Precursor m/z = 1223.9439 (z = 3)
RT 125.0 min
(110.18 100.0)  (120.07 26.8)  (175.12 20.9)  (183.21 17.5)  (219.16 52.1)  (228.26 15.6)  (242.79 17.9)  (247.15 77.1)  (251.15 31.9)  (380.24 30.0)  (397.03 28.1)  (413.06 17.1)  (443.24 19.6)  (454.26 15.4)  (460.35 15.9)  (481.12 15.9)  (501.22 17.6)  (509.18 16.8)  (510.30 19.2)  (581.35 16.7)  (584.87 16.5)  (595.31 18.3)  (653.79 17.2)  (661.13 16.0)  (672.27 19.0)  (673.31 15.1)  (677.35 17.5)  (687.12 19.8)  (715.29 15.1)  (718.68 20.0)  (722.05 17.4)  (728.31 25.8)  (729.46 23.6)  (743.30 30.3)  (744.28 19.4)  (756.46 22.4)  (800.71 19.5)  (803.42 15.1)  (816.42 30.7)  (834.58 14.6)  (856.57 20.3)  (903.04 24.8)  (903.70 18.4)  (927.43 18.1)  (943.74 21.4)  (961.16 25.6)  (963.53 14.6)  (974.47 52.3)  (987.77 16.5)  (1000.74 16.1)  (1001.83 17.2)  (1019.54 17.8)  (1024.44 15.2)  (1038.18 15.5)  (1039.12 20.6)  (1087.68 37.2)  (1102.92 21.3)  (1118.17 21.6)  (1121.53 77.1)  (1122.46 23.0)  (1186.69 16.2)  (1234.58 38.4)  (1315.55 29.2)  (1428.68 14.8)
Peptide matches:
* FVLSN[+0.9840]GHGSM[+15.9949]LIYSLLHLTGYDLPMSELQNFR: medium, 80%
* anything else: very low, 20%
Precursor neutral mass: 3668.810 Da
Annotation: 110.18 -> Imm-H, 120.07 -> Imm-F, 175.12 -> y1, 219.16 -> a2, 247.15 -> b2, 677.35 -> y5, 756.46 -> b7, 961.16 -> y16 2+, 1000.74 -> b18 2+, 1024.44 -> y8, 1121.53 -> y9, 1122.46 -> y9 M+1, 1234.58 -> y10

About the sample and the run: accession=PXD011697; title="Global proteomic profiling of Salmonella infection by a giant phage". The origin of the sample is Salmonella phage SPN3US. The sample: material: cells; medium: M9CA medium with glucose. The protease used was trypsin. The mass spectrometer used for acquisition was Orbitrap Fusion Lumos. Low-resolution MS/MS; allow 0.5 m/z on fragment masses.